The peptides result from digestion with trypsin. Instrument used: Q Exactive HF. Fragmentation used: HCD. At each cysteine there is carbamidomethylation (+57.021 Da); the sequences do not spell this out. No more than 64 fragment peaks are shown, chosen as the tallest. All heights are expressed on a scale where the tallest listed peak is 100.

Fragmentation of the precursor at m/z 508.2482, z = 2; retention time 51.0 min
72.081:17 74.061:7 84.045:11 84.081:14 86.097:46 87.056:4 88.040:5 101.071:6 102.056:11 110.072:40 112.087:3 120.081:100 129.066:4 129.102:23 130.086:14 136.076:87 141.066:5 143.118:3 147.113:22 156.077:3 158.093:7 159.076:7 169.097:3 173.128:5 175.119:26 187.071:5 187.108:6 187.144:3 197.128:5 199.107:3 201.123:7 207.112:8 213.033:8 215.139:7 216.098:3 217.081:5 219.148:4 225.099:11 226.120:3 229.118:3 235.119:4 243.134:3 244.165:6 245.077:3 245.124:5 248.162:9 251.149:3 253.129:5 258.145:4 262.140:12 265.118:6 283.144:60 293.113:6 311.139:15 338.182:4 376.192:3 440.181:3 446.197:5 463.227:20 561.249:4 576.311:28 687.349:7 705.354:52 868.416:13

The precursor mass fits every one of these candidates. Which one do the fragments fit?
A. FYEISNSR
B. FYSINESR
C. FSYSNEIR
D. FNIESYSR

Option: A; peptide: FYEISNSR. In terms of matched b and y ions, the counts are 8 for A, 4 for B, 2 for C and 2 for D.

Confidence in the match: near certain
Interpreted peaks:
mz,ion
175.12,y1
376.19,y3
463.23,y4
576.31,y5
705.35,y6
868.42,y7
311.14,b2
440.18,b3
158.09,y1-NH3
245.12,y2-NH3
446.20,y4-NH3
687.35,y6-H2O
283.14,a2
173.13,int. IS-CO
201.12,int. IS
215.14,int. EI-CO
243.13,int. EI
265.12,int. YE-CO
293.11,int. YE
84.05,immonium E-H2O
86.10,immonium L/I
87.06,immonium N
102.06,immonium E
112.09,immonium R-NH3
120.08,immonium F
136.08,immonium Y